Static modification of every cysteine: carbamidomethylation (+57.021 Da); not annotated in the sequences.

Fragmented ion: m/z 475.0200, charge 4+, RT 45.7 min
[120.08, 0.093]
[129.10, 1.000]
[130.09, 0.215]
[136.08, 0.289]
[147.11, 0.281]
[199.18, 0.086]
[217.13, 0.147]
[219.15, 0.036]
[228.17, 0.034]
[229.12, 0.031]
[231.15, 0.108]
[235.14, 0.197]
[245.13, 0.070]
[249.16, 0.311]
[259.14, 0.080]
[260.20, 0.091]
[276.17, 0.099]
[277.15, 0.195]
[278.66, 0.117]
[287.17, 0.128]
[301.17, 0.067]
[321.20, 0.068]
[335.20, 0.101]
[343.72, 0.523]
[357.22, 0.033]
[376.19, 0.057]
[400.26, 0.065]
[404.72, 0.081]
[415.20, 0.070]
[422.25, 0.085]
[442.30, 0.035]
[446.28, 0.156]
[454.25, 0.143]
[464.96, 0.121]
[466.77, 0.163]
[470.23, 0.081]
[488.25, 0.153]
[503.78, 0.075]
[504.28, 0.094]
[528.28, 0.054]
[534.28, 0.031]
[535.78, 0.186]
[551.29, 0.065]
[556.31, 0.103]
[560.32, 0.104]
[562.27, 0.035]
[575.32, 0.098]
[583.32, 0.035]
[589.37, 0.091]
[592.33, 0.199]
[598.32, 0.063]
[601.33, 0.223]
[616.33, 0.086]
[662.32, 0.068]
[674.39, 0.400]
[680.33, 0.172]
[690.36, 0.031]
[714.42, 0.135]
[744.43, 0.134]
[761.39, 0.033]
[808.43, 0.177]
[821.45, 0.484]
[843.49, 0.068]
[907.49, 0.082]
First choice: PFKDIILYVKEEM[Oxidation]KK (confidence 99%)
Chemical formula: C89H145N19O24S | Calculated monoisotopic mass: 1896.0431 Da | Protein's organism: Homo sapiens | Observed mass: 1896.051 Da
Assignments: y1 147.11, y3 422.25, y4 551.29, y5 680.33, y6 808.43, y6++ 404.72, y7 907.49, y7++ 454.25, y8++ 535.78, y9++ 592.33, b2 245.13, b4 488.25, b5 601.33, b5++ 301.17, b6 714.42, y1-H2O 129.10, y1-NH3 130.09, y5-CH4SO 616.33, y5-H2O 662.32, y6-CH4SO 744.43, y7-CH4SO 843.49, y8-CH4SO++ 503.78, y9-CH4SO++ 560.32, b4-H2O 470.23, b5-H2O 583.32, a2 217.13, immonium F 120.08, immonium Y 136.08
Further peaks fit a co-eluting peptide: KFVEWLK [z=2] - y2 260.20, b2 276.17, y3 446.28, b4 504.28, y4 575.32, y5 674.39, b5 690.36, y6 821.45

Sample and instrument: The sample comes from Homo sapiens. Fragmentation was carried out by HCD.